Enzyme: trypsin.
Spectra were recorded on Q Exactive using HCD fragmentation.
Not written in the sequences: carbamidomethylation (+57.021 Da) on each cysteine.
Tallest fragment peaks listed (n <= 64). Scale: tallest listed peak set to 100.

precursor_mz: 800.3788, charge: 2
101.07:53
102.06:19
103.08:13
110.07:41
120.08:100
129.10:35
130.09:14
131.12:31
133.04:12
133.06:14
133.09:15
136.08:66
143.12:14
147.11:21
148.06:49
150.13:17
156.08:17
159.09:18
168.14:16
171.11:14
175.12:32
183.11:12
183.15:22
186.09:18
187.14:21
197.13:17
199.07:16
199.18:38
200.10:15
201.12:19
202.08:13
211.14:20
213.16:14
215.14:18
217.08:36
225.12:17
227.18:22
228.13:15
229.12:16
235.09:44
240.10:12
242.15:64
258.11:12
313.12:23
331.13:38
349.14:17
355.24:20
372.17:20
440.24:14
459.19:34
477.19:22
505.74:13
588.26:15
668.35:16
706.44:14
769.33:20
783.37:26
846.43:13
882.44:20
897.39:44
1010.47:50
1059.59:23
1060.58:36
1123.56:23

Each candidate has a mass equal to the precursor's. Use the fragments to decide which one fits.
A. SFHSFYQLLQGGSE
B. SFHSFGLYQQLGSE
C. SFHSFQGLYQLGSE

Best fit: A

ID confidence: secure
Fragment assignments:
101.07,Q immonium
102.06,E immonium
110.07,H immonium
120.08,F immonium
136.08,Y immonium
148.06,y1
202.08,int. GGS
217.08,y2-H2O
235.09,y2
331.13,y4-H2O
349.14,y4
355.24,int. QLL
372.17,b3
459.19,y5-H2O
477.19,y5
505.74,b8 2+
588.26,b5-H2O
769.33,b6
897.39,b7
1010.47,b8
1123.56,b9